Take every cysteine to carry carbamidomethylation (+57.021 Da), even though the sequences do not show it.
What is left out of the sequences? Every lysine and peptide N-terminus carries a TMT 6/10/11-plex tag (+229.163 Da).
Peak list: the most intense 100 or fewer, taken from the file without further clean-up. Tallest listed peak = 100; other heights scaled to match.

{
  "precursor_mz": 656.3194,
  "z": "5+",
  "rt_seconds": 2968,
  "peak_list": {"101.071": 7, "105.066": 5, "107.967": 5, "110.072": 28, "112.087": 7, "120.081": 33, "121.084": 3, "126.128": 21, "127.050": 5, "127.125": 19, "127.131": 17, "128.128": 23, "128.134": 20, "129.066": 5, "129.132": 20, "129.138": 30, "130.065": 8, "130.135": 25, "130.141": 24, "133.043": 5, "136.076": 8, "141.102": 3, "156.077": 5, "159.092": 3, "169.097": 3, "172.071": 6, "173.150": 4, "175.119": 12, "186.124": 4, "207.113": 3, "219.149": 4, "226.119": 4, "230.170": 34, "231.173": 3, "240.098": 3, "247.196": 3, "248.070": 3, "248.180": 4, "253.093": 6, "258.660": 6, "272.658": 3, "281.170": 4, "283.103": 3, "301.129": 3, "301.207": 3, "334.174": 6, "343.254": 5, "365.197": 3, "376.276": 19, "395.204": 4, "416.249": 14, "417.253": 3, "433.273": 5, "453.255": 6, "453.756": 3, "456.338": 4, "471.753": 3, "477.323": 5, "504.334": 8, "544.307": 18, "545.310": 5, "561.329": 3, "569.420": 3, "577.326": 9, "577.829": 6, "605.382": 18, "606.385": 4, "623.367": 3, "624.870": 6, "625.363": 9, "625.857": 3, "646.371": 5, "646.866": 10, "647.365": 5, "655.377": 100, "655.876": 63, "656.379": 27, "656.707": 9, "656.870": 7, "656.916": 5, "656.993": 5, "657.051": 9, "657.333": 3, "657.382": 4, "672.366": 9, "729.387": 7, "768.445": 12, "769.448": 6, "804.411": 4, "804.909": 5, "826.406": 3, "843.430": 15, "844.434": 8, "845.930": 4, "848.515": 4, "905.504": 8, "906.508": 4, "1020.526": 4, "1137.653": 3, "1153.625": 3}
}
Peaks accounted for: y1 = 376.276; y2 = 504.334; y3 = 605.382; y4 = 768.445; y5 = 905.504; y5 2+ = 453.255; y6 = 1020.526; y11 2+ = 804.411; b1 = 416.249; b2 = 544.307; b5-H2O = 826.406; int(VFS) = 334.174; imm(Q) = 101.071; imm(H) = 110.072; imm(F) = 120.081; imm(C(cam)) = 133.043; imm(Y) = 136.076; imm(W) = 159.092; intact tag = 230.170; reporter = 126.128; reporter = 127.125; reporter = 127.131; reporter = 128.128; reporter = 128.134; reporter = 129.132; reporter = 129.138; reporter = 130.135; reporter = 130.141; imm(F) isotope = 121.084; intact tag isotope = 231.173; b1 isotope = 417.253; y5 2+ isotope = 453.756; b2 isotope = 545.310; y3 isotope = 606.385; y4 isotope = 769.448; y11 2+ isotope = 804.909; y5 isotope = 906.508
Possible identities:
1. WQEGNVFSCSVM(ox)HEALHN(deam)HYTQK (confident)
Mods: oxidation on M12 and deamidation on N18
Elemental formula: C138[13C]8H215N37[15N]2O43S2
Error: +3.6 ppm
Cleavages seen: 9 of 22
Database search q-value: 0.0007
Protein match: Immunoglobulin heavy constant gamma 4 (IGHG4, P01861)
Location: 297-319
Protein's organism: Homo sapiens
Precursor neutral mass: 3276.561 Da

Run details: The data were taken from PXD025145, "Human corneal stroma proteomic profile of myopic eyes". The sample analysed here came from Homo sapiens. Experimental condition: run type: fraction series; material: corneal stroma tissue (surgical lenticule); clinical group: myopia; tmt channels: low myopia (3 pools) and high myopia (3 pools); fraction: fraction 11. The peptides come from proteins digested with trypsin. MS/MS on Q Exactive, fragmentation by HCD.